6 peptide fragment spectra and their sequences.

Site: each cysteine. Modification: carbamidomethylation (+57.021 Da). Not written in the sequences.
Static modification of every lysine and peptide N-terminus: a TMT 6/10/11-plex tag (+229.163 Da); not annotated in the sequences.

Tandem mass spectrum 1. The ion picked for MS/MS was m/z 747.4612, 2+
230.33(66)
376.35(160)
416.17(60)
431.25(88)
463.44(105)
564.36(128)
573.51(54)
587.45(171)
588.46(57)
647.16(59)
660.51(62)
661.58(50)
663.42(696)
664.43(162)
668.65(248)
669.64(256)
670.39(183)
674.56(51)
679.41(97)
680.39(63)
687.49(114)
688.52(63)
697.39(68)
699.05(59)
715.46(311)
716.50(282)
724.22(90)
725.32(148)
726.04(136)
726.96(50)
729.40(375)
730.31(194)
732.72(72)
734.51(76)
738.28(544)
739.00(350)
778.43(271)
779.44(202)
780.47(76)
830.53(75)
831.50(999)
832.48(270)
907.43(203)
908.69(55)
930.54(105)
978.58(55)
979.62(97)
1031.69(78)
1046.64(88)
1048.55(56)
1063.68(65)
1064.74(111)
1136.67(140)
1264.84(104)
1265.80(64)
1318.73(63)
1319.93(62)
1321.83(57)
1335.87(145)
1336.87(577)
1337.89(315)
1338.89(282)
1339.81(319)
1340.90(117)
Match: KEDVTSK (confidence 0.99)
Elemental formula: C57[13C]12H119N12[15N]3O20 | Observed mass: 1492.908 Da
Fragment annotation: 376.35 [y1] | 463.44 [y2] | 564.36 [y3] | 663.42 [y4] | 778.43 [y5] | 907.43 [y6] | 587.45 [b1] | 716.50 [b2] | 831.50 [b3] | 930.54 [b4] | 1031.69 [b5] | 738.28 [precursor-H2O++] | 588.46 [b1 13C] | 664.43 [y4 13C] | 832.48 [b3 13C]

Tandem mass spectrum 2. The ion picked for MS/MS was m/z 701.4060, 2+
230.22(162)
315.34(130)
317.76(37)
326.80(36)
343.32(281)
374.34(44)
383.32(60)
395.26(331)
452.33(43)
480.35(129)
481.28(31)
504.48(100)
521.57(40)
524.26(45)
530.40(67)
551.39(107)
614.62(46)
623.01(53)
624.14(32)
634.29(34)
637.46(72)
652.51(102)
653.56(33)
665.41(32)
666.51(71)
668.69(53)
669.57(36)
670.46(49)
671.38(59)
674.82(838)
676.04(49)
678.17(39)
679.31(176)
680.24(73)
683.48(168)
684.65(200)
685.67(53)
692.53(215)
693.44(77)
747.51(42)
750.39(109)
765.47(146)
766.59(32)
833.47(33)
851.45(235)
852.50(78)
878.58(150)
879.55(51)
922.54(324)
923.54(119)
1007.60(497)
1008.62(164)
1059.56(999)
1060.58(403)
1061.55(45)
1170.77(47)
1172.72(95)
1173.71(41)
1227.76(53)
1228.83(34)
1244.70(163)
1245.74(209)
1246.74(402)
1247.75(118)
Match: IHATLLEYGR (confidence 0.99)
Elemental formula: C61[13C]4H105N16[15N]O17 | Observed mass: 1400.797 Da
Fragment annotation: 395.26 [y3] | 524.26 [y4] | 637.46 [y5] | 750.39 [y6] | 851.45 [y7] | 922.54 [y8] | 1059.56 [y9] | 530.40 [y9++] | 343.32 [b1] | 480.35 [b2] | 551.39 [b3] | 652.51 [b4] | 765.47 [b5] | 878.58 [b6] | 1007.60 [b7] | 504.48 [b7++] | 1170.77 [b8] | 1227.76 [b9] | 833.47 [y7-H2O] | 747.51 [b5-H2O] | 315.34 [a1] | 452.33 [a2] | 692.53 [precursor-H2O++] | 481.28 [b2 13C] | 653.56 [b4 13C] | 766.59 [b5 13C] | 852.50 [y7 13C] | 879.55 [b6 13C] | 923.54 [y8 13C] | 1008.62 [b7 13C] | 1060.58 [y9 13C] | 1228.83 [b9 13C]

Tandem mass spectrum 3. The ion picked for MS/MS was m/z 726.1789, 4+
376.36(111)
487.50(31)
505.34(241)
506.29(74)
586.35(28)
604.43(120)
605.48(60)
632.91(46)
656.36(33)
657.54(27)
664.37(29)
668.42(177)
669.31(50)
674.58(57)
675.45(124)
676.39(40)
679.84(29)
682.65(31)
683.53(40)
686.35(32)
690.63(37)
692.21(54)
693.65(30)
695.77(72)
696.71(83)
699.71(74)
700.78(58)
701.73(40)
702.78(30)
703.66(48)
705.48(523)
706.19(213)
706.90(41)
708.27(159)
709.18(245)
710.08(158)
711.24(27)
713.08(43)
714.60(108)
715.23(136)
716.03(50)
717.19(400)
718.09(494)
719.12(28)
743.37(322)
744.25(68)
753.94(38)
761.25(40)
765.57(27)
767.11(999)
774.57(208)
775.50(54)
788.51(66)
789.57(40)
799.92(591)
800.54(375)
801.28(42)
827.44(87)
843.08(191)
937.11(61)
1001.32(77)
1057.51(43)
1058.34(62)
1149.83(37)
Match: SKGDQPLYSIPIENILAVEK (confidence 0.99)
Elemental formula: C124[13C]12H224N27[15N]3O38 | Observed mass: 2900.686 Da
Fragment annotation: 376.36 [y1] | 505.34 [y2] | 604.43 [y3] | 675.45 [y4] | 788.51 [y5] | 718.09 [b9++] | 774.57 [b10++] | 1001.32 [b14++] | 1149.83 [b17++] | 714.60 [b3-NH3] | 506.29 [y2 13C] | 605.48 [y3 13C] | 676.39 [y4 13C] | 789.57 [y5 13C]

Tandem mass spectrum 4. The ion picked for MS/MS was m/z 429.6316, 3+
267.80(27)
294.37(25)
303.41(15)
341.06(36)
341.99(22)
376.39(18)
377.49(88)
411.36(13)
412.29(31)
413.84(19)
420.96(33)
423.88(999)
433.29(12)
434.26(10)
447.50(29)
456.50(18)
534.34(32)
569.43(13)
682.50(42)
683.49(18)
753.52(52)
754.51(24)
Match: LLLIATGK (confidence 0.99)
Elemental formula: C55[13C]8H113N11[15N]2O14 | Observed mass: 1285.873 Da
Fragment annotation: 433.29 [y2] | 534.34 [y3] | 267.80 [y3++] | 569.43 [b3] | 682.50 [b4] | 753.52 [b5] | 377.49 [b5++] | 294.37 [y4-H2O++] | 447.50 [b7-H2O++] | 423.88 [precursor-H2O+++] | 683.49 [b4 13C] | 754.51 [b5 13C]

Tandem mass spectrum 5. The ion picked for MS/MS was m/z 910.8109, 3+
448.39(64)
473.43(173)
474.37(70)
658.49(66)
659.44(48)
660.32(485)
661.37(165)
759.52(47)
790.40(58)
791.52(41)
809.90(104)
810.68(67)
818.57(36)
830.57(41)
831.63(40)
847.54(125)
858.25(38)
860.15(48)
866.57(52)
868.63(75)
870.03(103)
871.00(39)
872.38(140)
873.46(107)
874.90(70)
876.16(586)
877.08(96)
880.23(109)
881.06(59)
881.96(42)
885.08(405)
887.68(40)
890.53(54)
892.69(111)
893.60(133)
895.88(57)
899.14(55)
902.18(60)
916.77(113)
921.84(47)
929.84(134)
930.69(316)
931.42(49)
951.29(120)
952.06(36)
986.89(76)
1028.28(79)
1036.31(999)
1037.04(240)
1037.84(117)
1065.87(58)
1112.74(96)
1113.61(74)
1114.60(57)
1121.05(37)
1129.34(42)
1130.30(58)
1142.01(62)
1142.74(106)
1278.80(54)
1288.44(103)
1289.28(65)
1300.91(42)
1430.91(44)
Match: SMPDPDKASACPGQATGQPK (confidence 0.99)
Elemental formula: C107[13C]12H195N28[15N]3O37S2 | Observed mass: 2729.411 Da
Fragment annotation: 473.43 [y2] | 658.49 [y4] | 759.52 [y5] | 830.57 [y6] | 1112.74 [y9] | 1430.91 [y12] | 929.84 [y14++] | 1036.31 [y16++] | 448.39 [b2] | 660.32 [b4] | 872.38 [b6] | 1300.91 [b8] | 809.90 [b11++] | 951.29 [b14++] | 1037.04 [b16++] | 474.37 [y2 13C] | 661.37 [b4 13C] | 1113.61 [y9 13C]

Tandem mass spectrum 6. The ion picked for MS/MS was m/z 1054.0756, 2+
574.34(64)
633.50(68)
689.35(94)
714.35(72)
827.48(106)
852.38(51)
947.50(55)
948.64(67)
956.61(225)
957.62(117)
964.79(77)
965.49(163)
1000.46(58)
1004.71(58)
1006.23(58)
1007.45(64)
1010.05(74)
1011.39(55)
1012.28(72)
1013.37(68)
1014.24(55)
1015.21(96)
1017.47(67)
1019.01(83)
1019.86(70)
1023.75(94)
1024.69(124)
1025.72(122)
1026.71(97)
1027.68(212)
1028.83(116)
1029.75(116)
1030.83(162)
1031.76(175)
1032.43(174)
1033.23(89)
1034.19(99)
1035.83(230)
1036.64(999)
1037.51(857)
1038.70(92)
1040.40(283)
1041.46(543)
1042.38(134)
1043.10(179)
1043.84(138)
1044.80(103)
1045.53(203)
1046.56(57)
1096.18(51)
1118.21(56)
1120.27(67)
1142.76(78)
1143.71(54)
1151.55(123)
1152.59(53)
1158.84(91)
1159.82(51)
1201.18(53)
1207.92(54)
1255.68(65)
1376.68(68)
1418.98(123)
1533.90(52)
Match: GTADDYLWPLIQEK (confidence 0.90)
Elemental formula: C92[13C]8H153N19[15N]2O28 | Observed mass: 2106.137 Da
Fragment annotation: 633.50 [y3] | 956.61 [y6] | 1142.76 [y7] | 1255.68 [y8] | 1418.98 [y9] | 1533.90 [y10] | 574.34 [b4] | 689.35 [b5] | 852.38 [b6] | 965.49 [b7] | 1151.55 [b8] | 947.50 [b7-H2O] | 957.62 [y6 13C] | 1143.71 [y7 13C] | 1152.59 [b8 13C]

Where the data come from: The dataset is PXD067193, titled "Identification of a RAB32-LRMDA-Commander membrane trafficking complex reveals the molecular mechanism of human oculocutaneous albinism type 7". Species: Homo sapiens. The sample: material: GFP-trap pulldown from cultured cells; treatment: GFP-trap pull-down; method: TMT 10plex, high-pH fractionated, SPS-MS3, Proteome Discoverer result file. Peptides were generated by digestion with trypsin. Fragmentation by CID. Fragment tolerance: 0.5 m/z.